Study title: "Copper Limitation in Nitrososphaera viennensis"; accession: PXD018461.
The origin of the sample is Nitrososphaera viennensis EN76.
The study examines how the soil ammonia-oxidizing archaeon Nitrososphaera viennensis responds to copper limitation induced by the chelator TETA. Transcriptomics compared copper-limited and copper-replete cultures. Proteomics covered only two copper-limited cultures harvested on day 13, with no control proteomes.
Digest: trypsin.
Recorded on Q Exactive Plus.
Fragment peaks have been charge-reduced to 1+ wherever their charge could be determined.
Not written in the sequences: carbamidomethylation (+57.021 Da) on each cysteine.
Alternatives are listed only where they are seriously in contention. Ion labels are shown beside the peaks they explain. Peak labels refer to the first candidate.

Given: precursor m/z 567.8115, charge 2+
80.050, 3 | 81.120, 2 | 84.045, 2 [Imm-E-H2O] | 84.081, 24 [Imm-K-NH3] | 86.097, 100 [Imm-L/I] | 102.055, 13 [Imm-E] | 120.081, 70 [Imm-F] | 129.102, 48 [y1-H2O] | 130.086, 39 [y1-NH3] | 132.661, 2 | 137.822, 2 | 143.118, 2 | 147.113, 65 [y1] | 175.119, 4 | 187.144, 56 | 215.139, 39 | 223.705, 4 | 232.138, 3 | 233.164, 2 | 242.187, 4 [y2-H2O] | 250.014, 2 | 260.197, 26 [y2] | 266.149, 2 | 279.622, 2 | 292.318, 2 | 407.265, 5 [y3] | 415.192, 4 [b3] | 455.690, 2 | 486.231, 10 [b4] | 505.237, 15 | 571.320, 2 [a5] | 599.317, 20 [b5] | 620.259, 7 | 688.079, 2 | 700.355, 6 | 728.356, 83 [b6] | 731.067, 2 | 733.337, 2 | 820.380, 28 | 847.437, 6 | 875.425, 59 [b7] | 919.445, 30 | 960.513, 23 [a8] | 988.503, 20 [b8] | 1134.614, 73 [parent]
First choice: REEAIEFLK
Assignment confidence: firm
Competing matches: none in contention
Mods: none
Theoretical neutral mass: 1133.6081 Da
Error: +0.3 ppm
Matched intensity: 75%
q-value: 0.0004
Protein match: Large ribosomal subunit protein uL5 (rpl5p, A0A060HM94)
Organism: Nitrososphaera viennensis
Observed mass: 1133.608 Da
Order not shown by the fragments: R1-E3